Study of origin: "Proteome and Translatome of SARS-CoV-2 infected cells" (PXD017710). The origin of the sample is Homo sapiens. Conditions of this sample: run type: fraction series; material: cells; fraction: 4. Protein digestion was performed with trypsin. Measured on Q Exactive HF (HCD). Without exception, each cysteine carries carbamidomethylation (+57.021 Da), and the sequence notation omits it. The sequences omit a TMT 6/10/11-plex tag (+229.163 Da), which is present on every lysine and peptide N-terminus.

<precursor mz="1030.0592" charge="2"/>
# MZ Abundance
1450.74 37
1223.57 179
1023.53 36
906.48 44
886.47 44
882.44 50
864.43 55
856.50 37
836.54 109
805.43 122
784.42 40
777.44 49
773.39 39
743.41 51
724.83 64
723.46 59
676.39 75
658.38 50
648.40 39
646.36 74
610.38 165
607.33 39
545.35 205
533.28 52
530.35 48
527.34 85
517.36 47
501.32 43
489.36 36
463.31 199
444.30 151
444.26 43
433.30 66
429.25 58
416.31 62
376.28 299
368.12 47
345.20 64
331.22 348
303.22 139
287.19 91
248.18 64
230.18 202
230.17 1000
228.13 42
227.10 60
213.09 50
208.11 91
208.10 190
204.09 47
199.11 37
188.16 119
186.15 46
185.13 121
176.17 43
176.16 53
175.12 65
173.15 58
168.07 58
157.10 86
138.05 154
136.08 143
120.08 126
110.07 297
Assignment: TITMETSDDLLFSK, probability 0.99
Chemical formula: C85[13C]8H153N17[15N]2O30S
Error: +3.8 ppm
Explained intensity: 53%
Bond coverage: 11 of 13
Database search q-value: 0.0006
Source protein: DnaJ homolog subfamily C member 13 (DNAJC13, O75165)
Location: 1401-1414
Protein's organism: Homo sapiens
Residues whose order the peaks leave open: S7-D9
Peak assignments:
ion	m/z
imm F	120.08
tag ion	230.17
a1	303.22
b1	331.22
y1	376.28
a2	416.31
b2	444.30
y2	463.31
a3	517.36
b3-H2O	527.34
b3	545.35
y3	610.38
a4	648.40
b4-H2O	658.38
b4	676.39
y4	723.46
a5	777.44
b5	805.43
y5	836.54
b6	906.48
b9	1223.57